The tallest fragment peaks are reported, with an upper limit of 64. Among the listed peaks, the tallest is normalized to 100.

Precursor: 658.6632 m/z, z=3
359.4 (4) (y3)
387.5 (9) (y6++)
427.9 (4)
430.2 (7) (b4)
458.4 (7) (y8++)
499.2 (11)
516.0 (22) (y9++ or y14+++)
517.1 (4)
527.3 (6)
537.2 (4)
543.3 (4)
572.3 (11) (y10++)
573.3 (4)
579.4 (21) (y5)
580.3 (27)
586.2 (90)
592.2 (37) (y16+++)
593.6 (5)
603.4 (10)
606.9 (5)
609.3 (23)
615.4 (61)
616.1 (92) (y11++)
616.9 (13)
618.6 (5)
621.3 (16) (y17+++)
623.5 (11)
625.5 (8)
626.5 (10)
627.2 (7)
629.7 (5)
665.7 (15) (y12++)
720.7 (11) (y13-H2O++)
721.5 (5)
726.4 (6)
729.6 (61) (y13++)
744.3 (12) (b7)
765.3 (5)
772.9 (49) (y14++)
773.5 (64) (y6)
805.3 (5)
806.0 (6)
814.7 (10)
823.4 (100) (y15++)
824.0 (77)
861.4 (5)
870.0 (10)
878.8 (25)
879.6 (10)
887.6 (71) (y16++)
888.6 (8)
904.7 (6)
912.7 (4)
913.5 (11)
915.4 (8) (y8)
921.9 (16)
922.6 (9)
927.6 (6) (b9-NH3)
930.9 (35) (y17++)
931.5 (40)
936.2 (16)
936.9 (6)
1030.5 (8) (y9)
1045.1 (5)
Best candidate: ISQTSQVSIDAAH[Carbamidomethyl]GYSPR
Assignment confidence: 0.75
Precursor neutral mass: 1972.968 Da

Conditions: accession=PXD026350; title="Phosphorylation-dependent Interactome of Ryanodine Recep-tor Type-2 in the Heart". The sample was prepared from Mus musculus. The sample: material: heart ventricle lysate. Protein digestion was performed with trypsin. Mass spectrometer: LTQ Orbitrap Discovery. Fragmentation method: CID. Fragment masses are of low resolution, good to about 0.5 m/z.